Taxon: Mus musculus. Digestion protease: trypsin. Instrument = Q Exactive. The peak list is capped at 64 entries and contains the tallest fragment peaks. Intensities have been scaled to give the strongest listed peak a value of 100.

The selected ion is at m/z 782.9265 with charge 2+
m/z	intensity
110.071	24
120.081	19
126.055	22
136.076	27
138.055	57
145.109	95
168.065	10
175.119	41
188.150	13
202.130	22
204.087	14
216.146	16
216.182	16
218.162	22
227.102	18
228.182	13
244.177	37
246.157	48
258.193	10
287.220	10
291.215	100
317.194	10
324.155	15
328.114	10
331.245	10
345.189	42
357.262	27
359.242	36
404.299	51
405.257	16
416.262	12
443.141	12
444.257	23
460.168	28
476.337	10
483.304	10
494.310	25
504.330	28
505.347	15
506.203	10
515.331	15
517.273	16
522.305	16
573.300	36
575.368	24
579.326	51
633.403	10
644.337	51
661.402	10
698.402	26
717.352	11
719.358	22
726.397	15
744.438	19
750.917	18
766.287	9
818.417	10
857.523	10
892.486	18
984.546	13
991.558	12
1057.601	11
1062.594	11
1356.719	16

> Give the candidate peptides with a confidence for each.
[iTRAQ4plex]-AEVEAIM[Oxidation]EQLK[iTRAQ4plex] 99%

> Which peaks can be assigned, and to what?
145.109 = intact tag, 188.150 = a1, 216.146 = b1, 291.215 = y1, 317.194 = a2, 345.189 = b2, 404.299 = y2, 416.262 = a3, 444.257 = b3, 515.331 = y3-NH3, 573.300 = b4, 644.337 = b5, 661.402 = y4, 744.438 = y5-CH4SO, 857.523 = y6-CH4SO, 1057.601 = y8-CH4SO

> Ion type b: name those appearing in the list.
b1, b2, b3, b4 and b5.

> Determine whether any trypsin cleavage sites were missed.
Zero.

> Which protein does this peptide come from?
Outer dense fiber protein 2 (Odf2, A3KGV1), residues 379 to 389 (other genes whose proteins hold it: 1).